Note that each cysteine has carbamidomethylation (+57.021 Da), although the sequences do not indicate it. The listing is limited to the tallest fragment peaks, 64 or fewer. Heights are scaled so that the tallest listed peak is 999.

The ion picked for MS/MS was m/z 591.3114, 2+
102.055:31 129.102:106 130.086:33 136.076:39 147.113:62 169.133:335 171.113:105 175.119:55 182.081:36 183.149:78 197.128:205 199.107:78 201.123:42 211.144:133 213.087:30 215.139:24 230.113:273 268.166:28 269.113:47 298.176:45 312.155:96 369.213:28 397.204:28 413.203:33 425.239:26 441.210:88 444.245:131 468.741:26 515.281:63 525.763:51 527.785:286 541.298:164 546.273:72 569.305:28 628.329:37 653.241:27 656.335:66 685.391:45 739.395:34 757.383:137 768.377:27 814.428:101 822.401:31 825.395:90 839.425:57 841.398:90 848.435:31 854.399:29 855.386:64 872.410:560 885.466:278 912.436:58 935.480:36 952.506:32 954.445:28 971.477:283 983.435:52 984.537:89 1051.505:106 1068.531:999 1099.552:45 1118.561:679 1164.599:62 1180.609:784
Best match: IPVDTSKPNPN
Estimated probability: 0.99
Molecular formula: C51H84N14O18 | Calculated monoisotopic mass: 1180.6088 Da | Precursor error: -0.5 ppm | Explained intensity: 41% | Backbone bonds with an ion: 8 of 10 | Peptide ends: one end was not made by the enzyme | Order not fixed by the main ion series: P8-N9, P10-N11
Peak identities: 183.149 a2; 211.144 b2; 213.087 y2-NH3; 230.113 y2; 312.155 int PVD; 413.203 int PVDT; 425.239 b4; 441.210 y4; 525.763 y10-H2O²⁺; 569.305 y5; 628.329 int PVDTSK; 656.335 y6; 757.383 y7; 854.399 y8-H2O; 855.386 y8-NH3; 872.410 y8; 935.480 b9-NH3; 952.506 b9; 954.445 y9-NH3; 971.477 y9; 1051.505 y10-NH3; 1068.531 y10

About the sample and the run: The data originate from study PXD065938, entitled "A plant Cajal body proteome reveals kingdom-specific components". The sample comes from Nicotiana benthamiana. Sample details: material: leaf nuclear fractions and isolated Cajal bodies; extract: fluorescence-activated sorted nuclei and particles, crosslink reversed; method: label-free, Orbitrap Exploris 480, top20 HCD; pooled peak list. Protease for the digest: trypsin. Note that fragments of known charge are reported as if singly charged.